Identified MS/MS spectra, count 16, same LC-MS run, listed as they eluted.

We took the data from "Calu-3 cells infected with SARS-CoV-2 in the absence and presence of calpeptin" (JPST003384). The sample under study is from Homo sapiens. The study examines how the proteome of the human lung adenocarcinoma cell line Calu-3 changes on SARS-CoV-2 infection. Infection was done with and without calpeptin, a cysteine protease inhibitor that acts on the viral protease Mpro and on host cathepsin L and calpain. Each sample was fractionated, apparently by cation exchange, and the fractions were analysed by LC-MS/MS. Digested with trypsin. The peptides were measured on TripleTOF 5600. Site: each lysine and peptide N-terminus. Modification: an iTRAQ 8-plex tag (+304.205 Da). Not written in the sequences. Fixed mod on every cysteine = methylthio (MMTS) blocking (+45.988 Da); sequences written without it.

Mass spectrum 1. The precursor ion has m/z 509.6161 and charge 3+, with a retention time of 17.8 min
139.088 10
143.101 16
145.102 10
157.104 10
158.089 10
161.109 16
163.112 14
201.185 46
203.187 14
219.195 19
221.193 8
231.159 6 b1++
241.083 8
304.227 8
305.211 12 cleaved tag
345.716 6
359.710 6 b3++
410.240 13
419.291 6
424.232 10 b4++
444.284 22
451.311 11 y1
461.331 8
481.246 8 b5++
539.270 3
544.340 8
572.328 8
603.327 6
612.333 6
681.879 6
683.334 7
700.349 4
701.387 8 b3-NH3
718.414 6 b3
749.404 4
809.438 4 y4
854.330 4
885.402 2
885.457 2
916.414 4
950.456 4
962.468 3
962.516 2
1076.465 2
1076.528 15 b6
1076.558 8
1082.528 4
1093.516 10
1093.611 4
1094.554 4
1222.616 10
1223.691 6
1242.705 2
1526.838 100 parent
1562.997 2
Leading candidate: RQEENDK, very likely
Matched intensity: 34%; Protein: Spectrin alpha chain, non-erythrocytic 1 (SPTAN1, Q13813); Neutral mass: 1525.826 Da; Residues whose order the peaks leave open: Q2-E3

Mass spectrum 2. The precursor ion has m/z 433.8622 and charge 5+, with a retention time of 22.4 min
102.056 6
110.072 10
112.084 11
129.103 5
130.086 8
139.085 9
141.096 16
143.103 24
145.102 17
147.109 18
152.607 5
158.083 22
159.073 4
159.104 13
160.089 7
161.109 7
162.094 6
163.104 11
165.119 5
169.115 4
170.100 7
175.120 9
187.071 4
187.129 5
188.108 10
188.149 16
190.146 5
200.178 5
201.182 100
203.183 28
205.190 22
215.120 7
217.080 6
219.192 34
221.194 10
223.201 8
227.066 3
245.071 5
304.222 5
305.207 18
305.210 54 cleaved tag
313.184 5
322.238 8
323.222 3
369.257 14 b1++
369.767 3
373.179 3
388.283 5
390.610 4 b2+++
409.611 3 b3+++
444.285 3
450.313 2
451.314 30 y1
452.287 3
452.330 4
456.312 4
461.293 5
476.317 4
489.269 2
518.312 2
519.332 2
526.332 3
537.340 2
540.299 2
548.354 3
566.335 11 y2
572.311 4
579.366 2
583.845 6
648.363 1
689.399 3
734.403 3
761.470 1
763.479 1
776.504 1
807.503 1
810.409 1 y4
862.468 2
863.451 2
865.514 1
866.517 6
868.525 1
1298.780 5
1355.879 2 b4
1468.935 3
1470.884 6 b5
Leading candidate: KKGEDEDK, very likely
Matched intensity: 17%; Protein: Proteasome activator complex subunit 1 (PSME1, Q06323); Neutral mass: 2164.275 Da; Residues whose order the peaks leave open: none

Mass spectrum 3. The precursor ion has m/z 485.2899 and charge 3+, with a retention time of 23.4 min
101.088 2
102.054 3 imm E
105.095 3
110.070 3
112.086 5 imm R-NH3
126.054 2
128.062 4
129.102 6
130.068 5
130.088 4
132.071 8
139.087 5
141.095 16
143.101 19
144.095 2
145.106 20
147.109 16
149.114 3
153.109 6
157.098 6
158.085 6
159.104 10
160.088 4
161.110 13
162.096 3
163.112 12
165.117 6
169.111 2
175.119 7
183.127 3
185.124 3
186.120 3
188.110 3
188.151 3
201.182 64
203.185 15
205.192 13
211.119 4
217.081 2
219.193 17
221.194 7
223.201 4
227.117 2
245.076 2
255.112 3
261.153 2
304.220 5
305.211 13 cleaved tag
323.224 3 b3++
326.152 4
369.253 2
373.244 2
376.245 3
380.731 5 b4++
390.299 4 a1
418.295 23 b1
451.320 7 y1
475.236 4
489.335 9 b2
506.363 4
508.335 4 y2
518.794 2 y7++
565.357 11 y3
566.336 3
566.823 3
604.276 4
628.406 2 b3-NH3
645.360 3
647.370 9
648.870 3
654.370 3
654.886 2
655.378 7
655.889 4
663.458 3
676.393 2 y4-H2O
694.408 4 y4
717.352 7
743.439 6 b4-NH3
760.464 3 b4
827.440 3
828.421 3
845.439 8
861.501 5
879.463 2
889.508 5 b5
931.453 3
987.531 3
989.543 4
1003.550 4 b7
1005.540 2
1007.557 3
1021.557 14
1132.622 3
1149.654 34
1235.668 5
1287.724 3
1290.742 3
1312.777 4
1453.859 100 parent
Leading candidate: IARDEGGK, very likely
Matched intensity: 29%; Protein: ADP/ATP translocase 2 (SLC25A5, P05141); Neutral mass: 1452.848 Da; Residues whose order the peaks leave open: none

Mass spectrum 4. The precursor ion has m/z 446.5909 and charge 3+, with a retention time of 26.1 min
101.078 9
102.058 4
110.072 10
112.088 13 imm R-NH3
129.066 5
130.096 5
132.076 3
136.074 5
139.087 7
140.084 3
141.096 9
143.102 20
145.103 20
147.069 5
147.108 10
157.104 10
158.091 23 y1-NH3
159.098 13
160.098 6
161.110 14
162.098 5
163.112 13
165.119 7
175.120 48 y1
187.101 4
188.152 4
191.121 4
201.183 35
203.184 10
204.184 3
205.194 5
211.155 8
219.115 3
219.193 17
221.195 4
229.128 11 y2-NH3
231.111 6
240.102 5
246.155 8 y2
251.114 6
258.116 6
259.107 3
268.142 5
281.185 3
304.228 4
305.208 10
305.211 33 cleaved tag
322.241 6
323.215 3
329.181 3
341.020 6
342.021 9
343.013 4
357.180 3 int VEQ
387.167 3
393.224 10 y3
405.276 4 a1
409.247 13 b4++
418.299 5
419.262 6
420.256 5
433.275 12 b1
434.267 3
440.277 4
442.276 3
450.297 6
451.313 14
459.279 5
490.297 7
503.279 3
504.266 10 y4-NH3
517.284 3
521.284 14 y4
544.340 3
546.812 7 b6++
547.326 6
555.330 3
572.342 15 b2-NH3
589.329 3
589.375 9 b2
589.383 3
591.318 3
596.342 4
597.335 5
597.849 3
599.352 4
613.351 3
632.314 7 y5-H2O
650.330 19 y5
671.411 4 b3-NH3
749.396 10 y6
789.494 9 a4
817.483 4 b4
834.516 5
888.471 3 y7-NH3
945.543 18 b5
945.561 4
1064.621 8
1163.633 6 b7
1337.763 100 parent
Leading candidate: QRVEQFAR, near certain
Matched intensity: 46%; Protein: Serine hydroxymethyltransferase, mitochondrial (SHMT2, P34897); Neutral mass: 1336.751 Da; Residues whose order the peaks leave open: none

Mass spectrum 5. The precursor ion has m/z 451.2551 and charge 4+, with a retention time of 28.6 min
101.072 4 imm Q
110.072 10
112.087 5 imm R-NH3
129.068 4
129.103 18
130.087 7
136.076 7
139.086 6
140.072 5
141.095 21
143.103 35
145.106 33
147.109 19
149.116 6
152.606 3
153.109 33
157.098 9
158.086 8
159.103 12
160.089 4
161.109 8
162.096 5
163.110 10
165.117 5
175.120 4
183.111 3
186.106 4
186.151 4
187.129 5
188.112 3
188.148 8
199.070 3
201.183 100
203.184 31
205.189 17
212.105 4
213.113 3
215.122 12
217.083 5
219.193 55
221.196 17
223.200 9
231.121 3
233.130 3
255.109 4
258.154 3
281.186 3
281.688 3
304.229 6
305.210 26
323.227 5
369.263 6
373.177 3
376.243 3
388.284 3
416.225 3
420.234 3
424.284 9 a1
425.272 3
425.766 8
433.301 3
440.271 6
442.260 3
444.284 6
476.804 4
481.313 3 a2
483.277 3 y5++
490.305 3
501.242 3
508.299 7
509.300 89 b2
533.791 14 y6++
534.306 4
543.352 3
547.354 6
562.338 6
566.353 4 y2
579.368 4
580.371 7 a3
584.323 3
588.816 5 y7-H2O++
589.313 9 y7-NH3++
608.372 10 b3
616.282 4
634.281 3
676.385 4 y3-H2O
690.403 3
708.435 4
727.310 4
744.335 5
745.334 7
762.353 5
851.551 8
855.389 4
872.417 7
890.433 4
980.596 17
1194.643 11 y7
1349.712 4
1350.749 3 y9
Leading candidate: FGVQTDRQDK, near certain
Matched intensity: 19%; Protein: Src substrate cortactin (CTTN, Q14247); Neutral mass: 1800.991 Da; Residues whose order the peaks leave open: D6-Q8, D9-K10

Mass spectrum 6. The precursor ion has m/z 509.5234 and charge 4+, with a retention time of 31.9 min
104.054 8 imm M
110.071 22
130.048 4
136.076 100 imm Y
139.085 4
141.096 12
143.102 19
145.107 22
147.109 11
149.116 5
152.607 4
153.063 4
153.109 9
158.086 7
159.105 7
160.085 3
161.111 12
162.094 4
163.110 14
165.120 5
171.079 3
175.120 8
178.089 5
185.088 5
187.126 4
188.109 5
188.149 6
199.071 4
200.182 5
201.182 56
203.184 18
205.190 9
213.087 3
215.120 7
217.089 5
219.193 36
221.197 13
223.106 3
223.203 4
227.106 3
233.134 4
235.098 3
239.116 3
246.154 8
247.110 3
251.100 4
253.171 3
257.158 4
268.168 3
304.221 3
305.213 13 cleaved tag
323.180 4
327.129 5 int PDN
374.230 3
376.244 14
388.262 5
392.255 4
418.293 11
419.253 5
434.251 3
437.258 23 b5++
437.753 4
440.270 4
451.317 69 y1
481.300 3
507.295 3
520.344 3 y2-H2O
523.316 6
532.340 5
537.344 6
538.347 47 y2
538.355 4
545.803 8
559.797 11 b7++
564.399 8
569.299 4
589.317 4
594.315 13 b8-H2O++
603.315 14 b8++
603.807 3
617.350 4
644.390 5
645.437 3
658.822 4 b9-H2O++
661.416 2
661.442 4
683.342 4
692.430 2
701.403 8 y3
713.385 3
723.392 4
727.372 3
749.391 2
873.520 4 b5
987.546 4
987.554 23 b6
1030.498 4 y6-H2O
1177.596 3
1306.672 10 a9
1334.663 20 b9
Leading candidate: SIRPDNMSEYSK, near certain
Matched intensity: 40%; Neutral mass: 2034.064 Da; Residues whose order the peaks leave open: S1-D5

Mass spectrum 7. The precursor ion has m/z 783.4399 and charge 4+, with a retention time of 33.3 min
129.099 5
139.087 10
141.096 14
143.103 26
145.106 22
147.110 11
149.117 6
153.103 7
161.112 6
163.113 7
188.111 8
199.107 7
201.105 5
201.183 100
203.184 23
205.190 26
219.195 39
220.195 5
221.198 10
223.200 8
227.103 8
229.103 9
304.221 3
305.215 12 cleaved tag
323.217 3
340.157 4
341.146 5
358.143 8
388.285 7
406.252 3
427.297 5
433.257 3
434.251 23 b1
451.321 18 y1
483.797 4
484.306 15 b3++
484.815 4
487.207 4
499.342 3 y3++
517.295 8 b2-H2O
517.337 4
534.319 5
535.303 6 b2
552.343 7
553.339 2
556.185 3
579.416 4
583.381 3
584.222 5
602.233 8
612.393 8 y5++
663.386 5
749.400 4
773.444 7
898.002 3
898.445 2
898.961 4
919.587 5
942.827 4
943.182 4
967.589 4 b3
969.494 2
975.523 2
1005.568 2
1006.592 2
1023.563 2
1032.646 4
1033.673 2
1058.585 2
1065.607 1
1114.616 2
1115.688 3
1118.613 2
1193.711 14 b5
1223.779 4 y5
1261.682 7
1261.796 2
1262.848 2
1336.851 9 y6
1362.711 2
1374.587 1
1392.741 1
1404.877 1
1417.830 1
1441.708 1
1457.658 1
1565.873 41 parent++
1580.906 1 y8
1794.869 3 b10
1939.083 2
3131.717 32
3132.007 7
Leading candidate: ETKPEPMEEDLPENKK, near certain
Matched intensity: 22%; Protein: Stress-induced-phosphoprotein 1 (STIP1, P31948); Neutral mass: 3129.730 Da; Residues whose order the peaks leave open: P4-E5, P6-E8, E9-D10, P12-E13, N14-K15

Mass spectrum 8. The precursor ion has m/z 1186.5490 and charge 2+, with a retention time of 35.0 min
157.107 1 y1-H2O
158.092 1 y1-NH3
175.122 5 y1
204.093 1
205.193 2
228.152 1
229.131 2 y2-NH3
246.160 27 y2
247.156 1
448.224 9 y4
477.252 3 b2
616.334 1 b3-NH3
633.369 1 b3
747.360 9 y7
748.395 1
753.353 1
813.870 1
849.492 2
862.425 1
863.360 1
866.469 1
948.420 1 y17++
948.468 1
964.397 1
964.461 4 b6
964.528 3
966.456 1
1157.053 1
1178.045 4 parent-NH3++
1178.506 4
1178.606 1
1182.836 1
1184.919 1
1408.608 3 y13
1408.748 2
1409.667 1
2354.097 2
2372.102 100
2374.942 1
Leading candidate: GDRSEDFGVNEDLADSDAR, very likely
Matched intensity: 35%; Protein: Annexin A1 (ANXA1, P04083); Neutral mass: 2371.083 Da; Residues whose order the peaks leave open: G1-D2, S4-D6, F7-D12, L13-D15, S16-D17

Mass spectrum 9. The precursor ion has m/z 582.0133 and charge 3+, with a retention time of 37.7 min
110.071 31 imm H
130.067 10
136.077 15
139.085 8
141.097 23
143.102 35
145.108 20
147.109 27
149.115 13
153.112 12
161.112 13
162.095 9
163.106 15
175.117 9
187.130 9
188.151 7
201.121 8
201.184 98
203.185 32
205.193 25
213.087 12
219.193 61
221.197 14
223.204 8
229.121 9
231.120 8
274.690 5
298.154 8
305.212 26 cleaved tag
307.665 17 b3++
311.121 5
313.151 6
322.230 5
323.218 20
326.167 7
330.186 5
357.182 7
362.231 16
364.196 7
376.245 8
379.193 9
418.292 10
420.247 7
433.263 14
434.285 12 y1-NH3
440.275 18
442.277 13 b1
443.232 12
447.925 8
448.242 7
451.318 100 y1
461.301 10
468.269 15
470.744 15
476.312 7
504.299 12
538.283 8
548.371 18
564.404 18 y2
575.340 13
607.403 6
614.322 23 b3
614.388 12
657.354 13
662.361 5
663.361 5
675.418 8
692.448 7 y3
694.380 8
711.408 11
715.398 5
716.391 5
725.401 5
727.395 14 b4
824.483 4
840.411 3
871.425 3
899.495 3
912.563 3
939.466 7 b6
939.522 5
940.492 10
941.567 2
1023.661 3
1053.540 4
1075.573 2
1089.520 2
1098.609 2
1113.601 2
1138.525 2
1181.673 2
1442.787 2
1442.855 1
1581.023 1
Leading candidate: HGDLPDIQIK, near certain
Matched intensity: 22%; Protein: DNA-dependent protein kinase catalytic subunit (PRKDC, P78527); Neutral mass: 1743.018 Da; Residues whose order the peaks leave open: G2-D3, P5-D6

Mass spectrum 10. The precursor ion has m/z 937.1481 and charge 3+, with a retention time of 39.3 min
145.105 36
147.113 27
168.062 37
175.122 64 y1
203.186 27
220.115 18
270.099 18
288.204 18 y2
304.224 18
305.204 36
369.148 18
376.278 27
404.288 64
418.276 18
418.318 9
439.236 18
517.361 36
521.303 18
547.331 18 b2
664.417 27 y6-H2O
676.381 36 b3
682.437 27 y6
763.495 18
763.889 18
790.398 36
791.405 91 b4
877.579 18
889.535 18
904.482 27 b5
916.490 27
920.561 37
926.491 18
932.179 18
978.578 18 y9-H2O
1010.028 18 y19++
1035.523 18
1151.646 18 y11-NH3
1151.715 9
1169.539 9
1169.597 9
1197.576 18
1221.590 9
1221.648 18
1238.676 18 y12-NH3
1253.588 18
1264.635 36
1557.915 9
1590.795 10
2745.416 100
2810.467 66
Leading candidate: LEEDINSSM(ox)TNSTAASRPPVTLR, very likely
Matched intensity: 28%; Protein: Poly(rC)-binding protein 1 (PCBP1, Q15365); Neutral mass: 2808.422 Da; Residues whose order the peaks leave open: L1-E2, N6-R17, P18-T21

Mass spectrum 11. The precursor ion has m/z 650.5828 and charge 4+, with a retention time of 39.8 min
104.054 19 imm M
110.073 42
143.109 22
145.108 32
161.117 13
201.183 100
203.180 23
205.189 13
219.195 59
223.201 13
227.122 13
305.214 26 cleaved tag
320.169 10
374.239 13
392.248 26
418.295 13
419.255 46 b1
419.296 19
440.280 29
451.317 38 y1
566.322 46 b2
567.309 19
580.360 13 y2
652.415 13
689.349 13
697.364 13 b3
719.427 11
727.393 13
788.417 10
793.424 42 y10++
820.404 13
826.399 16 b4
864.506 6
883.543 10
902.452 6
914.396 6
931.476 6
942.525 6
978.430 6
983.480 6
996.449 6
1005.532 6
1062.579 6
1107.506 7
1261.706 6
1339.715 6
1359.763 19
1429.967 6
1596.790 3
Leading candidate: NFMESTPEPRPNEWEK, very likely
Matched intensity: 28%; Protein: Band 4.1-like protein 2 (EPB41L2, O43491); Neutral mass: 2598.302 Da; Residues whose order the peaks leave open: S5-T6, P7-W14

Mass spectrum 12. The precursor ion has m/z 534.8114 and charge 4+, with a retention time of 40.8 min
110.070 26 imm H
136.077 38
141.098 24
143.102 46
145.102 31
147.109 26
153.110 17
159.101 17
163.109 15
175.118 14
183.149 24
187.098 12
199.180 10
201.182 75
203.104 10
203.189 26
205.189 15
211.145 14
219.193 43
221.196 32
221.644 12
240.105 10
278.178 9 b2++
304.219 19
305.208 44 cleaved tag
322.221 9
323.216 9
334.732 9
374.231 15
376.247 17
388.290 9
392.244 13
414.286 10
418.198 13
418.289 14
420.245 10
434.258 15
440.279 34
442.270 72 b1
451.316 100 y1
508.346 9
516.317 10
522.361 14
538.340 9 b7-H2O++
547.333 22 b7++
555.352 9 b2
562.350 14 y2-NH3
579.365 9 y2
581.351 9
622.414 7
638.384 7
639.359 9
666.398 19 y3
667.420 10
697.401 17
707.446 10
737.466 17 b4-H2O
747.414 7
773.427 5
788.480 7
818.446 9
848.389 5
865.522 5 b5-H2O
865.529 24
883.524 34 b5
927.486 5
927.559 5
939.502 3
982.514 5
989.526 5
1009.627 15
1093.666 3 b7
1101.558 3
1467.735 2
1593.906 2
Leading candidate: HLLSQPLFTESQK, near certain
Matched intensity: 30%; Protein: ATP-dependent RNA helicase DDX24 (DDX24, Q9GZR7); Neutral mass: 2135.216 Da; Residues whose order the peaks leave open: L3-Q5, P6-L7, F8-E10

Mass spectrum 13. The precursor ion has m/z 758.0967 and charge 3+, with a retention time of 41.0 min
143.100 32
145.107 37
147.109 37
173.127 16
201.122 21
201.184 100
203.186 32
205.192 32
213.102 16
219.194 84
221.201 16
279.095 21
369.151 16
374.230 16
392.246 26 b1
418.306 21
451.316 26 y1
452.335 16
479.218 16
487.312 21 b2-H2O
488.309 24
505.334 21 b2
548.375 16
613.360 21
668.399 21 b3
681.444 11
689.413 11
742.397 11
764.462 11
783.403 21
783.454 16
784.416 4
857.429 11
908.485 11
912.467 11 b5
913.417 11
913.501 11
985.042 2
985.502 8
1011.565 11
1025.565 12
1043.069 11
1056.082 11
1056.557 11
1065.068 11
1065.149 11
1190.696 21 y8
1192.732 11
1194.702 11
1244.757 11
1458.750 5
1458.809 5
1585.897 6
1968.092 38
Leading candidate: SLYDEVAAQGEVVRK, very likely
Matched intensity: 14%; Protein: Bifunctional glutamate/proline--tRNA ligase (EPRS1, P07814); Neutral mass: 2271.268 Da; Residues whose order the peaks leave open: D4-E5, V6-A7, A8-R14

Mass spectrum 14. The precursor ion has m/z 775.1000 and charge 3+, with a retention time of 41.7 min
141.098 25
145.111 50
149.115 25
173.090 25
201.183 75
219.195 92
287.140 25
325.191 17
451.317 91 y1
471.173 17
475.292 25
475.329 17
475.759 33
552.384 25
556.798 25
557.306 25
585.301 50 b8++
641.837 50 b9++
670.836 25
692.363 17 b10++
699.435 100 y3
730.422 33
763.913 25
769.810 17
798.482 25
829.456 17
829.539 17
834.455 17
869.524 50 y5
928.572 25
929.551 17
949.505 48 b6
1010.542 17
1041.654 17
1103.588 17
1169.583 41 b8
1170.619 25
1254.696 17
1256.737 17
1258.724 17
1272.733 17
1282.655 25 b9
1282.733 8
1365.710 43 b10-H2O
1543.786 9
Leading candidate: RANSTDYGLTAAVFTK, very likely
Matched intensity: 37%; Protein: Retinaldehyde dehydrogenase 3 (ALDH1A3, P47895); Neutral mass: 2322.278 Da; Residues whose order the peaks leave open: R1-D6, Y7-G8, A12-V13, F14-T15

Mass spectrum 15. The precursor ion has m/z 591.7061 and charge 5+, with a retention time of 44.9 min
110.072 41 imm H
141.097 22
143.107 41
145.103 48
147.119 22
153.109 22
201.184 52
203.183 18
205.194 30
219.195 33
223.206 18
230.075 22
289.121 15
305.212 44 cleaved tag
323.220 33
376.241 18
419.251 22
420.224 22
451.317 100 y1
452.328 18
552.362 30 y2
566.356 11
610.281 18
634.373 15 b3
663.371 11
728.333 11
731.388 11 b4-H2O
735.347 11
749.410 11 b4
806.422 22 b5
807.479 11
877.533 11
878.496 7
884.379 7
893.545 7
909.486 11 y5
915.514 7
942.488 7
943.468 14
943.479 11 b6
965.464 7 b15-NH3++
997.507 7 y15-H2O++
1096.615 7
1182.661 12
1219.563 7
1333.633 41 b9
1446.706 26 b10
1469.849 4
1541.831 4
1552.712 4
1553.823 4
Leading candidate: DLTDGHFENILADNSVNDQTK, very likely
Matched intensity: 37%; Protein: Serpin B5 (SERPINB5, P36952); Neutral mass: 2953.494 Da; Residues whose order the peaks leave open: D1-T3, F7-N9, L11-V16, N17-Q19

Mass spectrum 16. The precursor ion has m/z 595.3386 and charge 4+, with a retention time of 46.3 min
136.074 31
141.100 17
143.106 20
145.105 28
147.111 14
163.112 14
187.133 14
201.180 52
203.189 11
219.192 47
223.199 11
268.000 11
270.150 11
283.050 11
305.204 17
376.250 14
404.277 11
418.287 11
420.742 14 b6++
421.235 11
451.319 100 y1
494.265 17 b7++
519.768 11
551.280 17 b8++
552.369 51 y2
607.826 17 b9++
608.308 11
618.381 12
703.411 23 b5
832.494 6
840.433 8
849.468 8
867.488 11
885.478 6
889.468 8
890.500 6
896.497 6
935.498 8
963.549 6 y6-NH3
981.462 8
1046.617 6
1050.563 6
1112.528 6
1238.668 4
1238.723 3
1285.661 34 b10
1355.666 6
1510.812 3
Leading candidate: NGGLGHM(ox)NIALLSDLTK, very likely
Matched intensity: 36%; Protein: Thioredoxin-dependent peroxide reductase, mitochondrial (PRDX3, P30048); Neutral mass: 2377.325 Da; Residues whose order the peaks leave open: N1-G5, L11-L15